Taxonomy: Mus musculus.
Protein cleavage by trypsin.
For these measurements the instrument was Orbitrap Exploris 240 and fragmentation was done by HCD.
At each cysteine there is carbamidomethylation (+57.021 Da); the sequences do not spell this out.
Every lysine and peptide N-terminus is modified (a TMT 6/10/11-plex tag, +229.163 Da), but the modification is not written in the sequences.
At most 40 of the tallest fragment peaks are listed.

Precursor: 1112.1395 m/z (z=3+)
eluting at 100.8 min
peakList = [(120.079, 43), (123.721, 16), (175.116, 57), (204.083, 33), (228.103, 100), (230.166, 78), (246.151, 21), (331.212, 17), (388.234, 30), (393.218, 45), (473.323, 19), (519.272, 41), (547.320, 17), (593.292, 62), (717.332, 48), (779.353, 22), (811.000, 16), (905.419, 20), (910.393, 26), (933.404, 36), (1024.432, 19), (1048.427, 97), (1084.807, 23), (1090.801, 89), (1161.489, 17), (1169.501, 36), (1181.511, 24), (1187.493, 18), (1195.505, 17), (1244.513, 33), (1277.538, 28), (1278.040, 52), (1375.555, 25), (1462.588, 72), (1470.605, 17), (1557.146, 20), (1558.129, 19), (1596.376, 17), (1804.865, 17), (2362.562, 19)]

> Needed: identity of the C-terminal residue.
R, arginine.

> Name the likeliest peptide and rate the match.
TGMM(+15.99)DTDDFRACLISMGYNMGEAEFAR (98%)

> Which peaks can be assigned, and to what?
[(1048.427, "b8-64"), (1090.801, "precursor-64^3+"), (230.166, "intact tag"), (1462.588, "y13"), (593.292, "y5"), (175.116, "y1"), (1278.040, "y22^2+ isotope"), (717.332, "b5-64"), (393.218, "y3"), (120.079, "Imm-F"), (519.272, "b3"), (933.404, "b7-64"), (1169.501, "y20^2+"), (1244.513, "y11"), (388.234, "b2"), (1277.538, "y22^2+"), (910.393, "y8"), (1375.555, "y12"), (779.353, "y7"), (246.151, "y2"), (1024.432, "y9"), (1187.493, "y10"), (331.212, "b1")]

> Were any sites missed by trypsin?
1, on the C-terminal side of R10.